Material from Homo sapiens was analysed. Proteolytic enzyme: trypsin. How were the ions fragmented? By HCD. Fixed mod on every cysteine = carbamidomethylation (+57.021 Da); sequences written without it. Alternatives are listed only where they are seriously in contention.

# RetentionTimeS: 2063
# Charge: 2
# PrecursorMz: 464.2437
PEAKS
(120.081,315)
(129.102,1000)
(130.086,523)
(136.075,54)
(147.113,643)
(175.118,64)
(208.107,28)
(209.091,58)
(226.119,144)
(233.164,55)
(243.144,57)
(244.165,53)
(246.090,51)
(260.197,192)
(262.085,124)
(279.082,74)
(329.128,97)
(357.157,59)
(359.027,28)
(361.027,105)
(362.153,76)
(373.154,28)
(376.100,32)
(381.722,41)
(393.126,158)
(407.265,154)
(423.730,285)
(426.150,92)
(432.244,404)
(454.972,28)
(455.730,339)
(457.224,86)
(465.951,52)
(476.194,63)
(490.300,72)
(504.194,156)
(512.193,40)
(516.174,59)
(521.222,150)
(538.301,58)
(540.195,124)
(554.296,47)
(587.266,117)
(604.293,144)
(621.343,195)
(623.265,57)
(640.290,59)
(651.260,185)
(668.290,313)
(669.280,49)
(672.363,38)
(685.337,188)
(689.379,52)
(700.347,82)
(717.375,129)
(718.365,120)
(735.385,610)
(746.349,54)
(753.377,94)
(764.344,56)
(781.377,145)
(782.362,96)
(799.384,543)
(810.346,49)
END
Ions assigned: 147.113 [y(1)]; 260.197 [y(2)]; 407.265 [y(3)]; 538.301 [y(4)]; 685.337 [y(5)]; 799.384 [y(6)]; 243.144 [b(2)]; 521.222 [b(4)]; 668.290 [b(5)]; 781.377 [b(6)]; 129.102 [y(1)-H2O]; 130.086 [y(1)-NH3]; 621.343 [y(5)-CH4SO]; 735.385 [y(6)-CH4SO]; 782.362 [y(6)-NH3]; 226.119 [b(2)-NH3]; 373.154 [b(3)-NH3]; 457.224 [b(4)-CH4SO]; 504.194 [b(4)-NH3]; 604.293 [b(5)-CH4SO]; 651.260 [b(5)-NH3]; 717.375 [b(6)-CH4SO]; 764.344 [b(6)-NH3]; 640.290 [a(5)]; 753.377 [a(6)]; 432.244 [parent-CH4SO^2]; 455.730 [parent-NH3^2]; 262.085 [int NM(ox)]; 279.082 [int M(ox)M]; 393.126 [int NM(ox)M]; 426.150 [int M(ox)MF]; 540.195 [int NM(ox)MF]; 120.081 [imm(F)]
Best match: KNM(ox)MFIK, 55%; or KNMM(ox)FIK, 40%
These differ only in where the modification sits.
Protein match: CCN family member 2 (CCN2, P29279)
Residues: 315-321
Neutral mass: 926.473 Da